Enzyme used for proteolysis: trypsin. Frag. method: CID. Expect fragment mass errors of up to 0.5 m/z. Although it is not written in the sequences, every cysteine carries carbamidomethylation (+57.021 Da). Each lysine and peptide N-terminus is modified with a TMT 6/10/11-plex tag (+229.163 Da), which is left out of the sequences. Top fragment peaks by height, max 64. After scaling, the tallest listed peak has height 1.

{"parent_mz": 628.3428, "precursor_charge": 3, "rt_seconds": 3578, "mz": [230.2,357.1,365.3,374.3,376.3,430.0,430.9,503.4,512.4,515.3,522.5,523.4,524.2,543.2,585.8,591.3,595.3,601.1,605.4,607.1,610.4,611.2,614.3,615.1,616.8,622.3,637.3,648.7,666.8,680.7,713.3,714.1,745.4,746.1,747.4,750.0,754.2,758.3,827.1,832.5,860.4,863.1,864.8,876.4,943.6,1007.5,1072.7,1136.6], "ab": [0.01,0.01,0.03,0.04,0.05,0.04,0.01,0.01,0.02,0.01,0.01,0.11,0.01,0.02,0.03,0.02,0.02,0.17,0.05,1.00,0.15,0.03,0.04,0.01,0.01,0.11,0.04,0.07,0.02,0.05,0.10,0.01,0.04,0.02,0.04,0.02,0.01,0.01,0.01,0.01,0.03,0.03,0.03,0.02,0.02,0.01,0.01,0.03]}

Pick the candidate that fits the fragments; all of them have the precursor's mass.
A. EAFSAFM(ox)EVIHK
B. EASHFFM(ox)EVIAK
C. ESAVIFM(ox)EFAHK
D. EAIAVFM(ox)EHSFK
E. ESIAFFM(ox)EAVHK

Result: D, EAIAVFM(ox)EHSFK. In terms of matched b and y ions, the counts are 4 for A, 4 for B, 7 for C, 18 for D and 2 for E.

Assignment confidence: 0.99
Fragment matches: y4^2+ = 374.3, y1 = 376.3, y6^2+ = 512.4, y2 = 523.4, y7^2+ = 585.8, y3 = 610.4, y3 13C = 611.2, b4 = 614.3, parent-H2O^3+ = 622.3, b9^2+ = 637.3, b10^2+ = 680.7, b5 = 713.3, b11-H2O^2+ = 745.4, y4 = 747.4, b6 = 860.4, y5 = 876.4, b7 = 1007.5, b8 = 1136.6